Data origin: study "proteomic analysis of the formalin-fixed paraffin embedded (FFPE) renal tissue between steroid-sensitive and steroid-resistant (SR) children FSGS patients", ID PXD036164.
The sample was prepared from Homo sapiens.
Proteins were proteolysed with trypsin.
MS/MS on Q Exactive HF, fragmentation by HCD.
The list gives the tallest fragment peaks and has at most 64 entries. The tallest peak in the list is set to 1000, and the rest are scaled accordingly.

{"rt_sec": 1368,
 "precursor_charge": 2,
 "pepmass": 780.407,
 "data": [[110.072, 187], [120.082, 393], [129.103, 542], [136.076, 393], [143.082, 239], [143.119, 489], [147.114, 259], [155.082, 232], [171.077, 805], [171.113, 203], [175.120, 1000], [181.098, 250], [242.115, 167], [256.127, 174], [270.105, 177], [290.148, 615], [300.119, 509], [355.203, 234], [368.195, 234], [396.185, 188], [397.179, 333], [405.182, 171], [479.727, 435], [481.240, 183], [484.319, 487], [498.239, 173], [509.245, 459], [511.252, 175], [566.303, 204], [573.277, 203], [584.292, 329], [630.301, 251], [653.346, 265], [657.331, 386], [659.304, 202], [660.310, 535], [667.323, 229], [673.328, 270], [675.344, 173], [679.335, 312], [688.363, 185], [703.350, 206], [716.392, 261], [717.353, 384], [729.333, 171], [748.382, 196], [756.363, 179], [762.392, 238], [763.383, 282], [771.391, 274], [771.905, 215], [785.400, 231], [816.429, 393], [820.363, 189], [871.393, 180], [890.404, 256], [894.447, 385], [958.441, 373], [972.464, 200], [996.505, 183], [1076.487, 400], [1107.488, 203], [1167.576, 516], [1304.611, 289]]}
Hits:
#1 K(+14.02)ILDSVGIEADDDR (40%)
Precursor neutral mass: 1558.799 Da
Peak assignments: y1 = 175.120, y2 = 290.148, y3 = 405.182, b4 = 484.319, precursor-H2O 2+ = 771.391, precursor-NH3 2+ = 771.905, y8 = 890.404, y10 = 1076.487, y12 = 1304.611